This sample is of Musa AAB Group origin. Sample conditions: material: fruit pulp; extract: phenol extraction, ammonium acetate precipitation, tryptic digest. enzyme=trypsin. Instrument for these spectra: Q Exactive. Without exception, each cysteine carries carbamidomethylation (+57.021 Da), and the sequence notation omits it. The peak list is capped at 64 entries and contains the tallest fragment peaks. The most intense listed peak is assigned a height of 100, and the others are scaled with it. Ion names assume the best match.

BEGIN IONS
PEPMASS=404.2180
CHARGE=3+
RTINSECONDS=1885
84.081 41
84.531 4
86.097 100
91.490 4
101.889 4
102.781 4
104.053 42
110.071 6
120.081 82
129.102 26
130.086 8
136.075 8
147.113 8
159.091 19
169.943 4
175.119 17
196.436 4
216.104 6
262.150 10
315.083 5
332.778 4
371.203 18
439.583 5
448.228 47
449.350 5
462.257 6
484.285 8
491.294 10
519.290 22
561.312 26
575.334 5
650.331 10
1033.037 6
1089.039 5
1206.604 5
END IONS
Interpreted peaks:
175.119 y1 +R
262.150 y2 +S
448.228 y3 +W
561.312 y4 +L
519.290 b5
650.331 b6 +M
216.104 y3-17^2+
491.294 a5
84.081 immonium K-17
86.097 immonium L/I
104.053 immonium M
136.075 immonium Y
159.091 immonium W
Ranking: {"KYGGIMLWSR": "leaning", "KYGGIMIWSR": "doubtful"}
Precursor neutral mass: 1209.632 Da